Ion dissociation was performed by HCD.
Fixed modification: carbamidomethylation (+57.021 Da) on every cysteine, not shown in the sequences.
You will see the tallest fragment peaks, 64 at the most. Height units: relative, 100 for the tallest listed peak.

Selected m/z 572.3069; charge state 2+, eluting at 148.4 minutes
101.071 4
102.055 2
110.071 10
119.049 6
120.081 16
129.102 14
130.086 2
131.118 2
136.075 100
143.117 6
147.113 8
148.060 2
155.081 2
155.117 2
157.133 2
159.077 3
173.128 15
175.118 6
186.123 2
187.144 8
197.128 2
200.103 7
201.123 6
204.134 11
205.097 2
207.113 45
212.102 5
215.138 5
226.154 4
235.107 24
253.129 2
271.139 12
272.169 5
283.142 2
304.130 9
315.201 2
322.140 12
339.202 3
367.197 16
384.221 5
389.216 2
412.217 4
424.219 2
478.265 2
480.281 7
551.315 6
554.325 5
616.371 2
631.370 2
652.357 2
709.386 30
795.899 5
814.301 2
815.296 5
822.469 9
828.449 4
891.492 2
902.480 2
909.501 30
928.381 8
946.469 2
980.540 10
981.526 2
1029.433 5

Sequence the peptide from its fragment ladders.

For the precursor at m/z 572.3069 in charge state 2+, the neutral mass is 1142.599 Da.

y series (read from the C-terminus; start 19.018, water plus a proton):
y1 147.113: +128.095 = K
y2 204.134: +57.021 = G
y3 367.197: +163.063 = Y
y4 480.281: +113.084 = L/I
y5 551.315: +71.034 = A
y7 709.386: +158.071 = maybe A + S, or G + T; order not shown
y8 822.469: +113.083 = L/I
y9 909.501: +87.032 = S
y10 980.540: +71.039 = A
Step from the final y ion to the whole peptide (MH+): 163.07 = Y

Beginning at a proton (1.007), read the b ions from the N-terminus:
b2 235.107: +234.100 = maybe A + Y, or F + S, or H + P; order not shown
b3 322.140: +87.033 = S

Together the steps give YASL<gap 158.071>ALYGK, with each open stretch written as its mass. Read L as L or I.

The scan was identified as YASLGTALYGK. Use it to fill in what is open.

Gap 158.071 -> GT (158.069)
The peptide's calculated mass is 1142.597 Da.

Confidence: 0.99
Peak assignments: 129.102 -> y1-H2O+ | 130.086 -> y1-NH3+ | 136.075 -> immonium Y | 147.113 -> y1+ | 159.077 -> int(AS) | 173.128 -> int(SL-CO) | 186.123 -> y2-H2O+ | 201.123 -> int(SL) | 204.134 -> y2+ | 207.113 -> a2+ | 235.107 -> b2+ | 304.130 -> b3-H2O+ | 322.140 -> b3+ | 367.197 -> y3+ | 480.281 -> y4+ | 551.315 -> y5+ | 709.386 -> y7+ | 822.469 -> y8+ | 891.492 -> y9-H2O+ | 909.501 -> y9+ | 980.540 -> y10+